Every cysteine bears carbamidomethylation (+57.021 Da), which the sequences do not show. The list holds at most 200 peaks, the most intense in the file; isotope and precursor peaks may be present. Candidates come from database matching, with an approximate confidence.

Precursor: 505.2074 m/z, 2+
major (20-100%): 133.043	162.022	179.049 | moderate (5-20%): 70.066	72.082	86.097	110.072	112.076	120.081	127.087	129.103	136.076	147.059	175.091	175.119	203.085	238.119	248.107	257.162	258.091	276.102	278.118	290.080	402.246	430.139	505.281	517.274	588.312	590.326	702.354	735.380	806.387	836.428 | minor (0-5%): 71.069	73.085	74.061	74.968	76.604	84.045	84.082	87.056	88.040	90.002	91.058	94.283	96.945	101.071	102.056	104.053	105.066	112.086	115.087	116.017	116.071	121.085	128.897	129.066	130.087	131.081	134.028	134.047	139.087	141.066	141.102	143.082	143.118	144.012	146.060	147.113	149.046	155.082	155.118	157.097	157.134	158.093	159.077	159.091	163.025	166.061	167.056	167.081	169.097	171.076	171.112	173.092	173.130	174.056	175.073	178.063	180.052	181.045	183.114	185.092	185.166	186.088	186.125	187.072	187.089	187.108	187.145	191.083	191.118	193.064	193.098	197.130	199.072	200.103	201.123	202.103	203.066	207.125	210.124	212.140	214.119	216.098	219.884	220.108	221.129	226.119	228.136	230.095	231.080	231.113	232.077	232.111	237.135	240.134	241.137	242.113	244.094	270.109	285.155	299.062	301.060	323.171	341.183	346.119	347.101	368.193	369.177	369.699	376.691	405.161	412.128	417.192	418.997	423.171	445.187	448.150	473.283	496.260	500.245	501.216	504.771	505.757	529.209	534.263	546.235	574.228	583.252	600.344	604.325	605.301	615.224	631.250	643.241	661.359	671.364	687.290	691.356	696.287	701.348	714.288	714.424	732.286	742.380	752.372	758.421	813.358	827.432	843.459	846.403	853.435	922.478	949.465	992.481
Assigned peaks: [(179.049, "y1"), (278.118, "y2"), (129.066, "b2"), (186.088, "b3"), (285.155, "b4"), (445.187, "b5"), (574.228, "b6"), (631.250, "b7"), (714.288, "b8-H2O"), (813.358, "b9-H2O"), (101.071, "a2"), (158.093, "a3"), (257.162, "a4"), (417.192, "a5"), (546.235, "a6"), (214.119, "internal GGV"), (347.101, "internal CEG"), (448.150, "internal CEGT"), (72.082, "imm. V"), (74.061, "imm. T"), (84.045, "imm. E-H2O"), (102.056, "imm. E"), (133.043, "imm. C(cam)"), (73.085, "imm. V iso1"), (134.047, "imm. C(cam) iso1"), (180.052, "y1 iso1"), (187.089, "b3 iso1")]
Candidates, best first:
1. AGGVCEGTVC: high
Molecular formula: C38H64N12O16S2; Calculated mass: 1008.4005 Da; Error: -0.2 ppm; Matched intensity: 33%; Bonds covered: 8 of 9; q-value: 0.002; Protein match: Pyruvate carboxylase (SMACR_05967, A0A8S8ZUM7); Termini: one end was not made by the enzyme; Stretches of unproven order: A1-G2

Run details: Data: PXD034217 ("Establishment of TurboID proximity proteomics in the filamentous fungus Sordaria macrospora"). Taxonomy: Sordaria macrospora. The sample: material: mycelium; medium: Sordaria Westergaard's medium with 50 nM biotin and 40 mg/L arginine; time: 4 days growth; treatment: biotin boost 10 µM, 30 min; extract: biotin affinity purification (Strep-Tactin). The enzyme used for digestion was trypsin. Mass spectrometer: Q Exactive HF. Note that fragments of known charge are reported as if singly charged.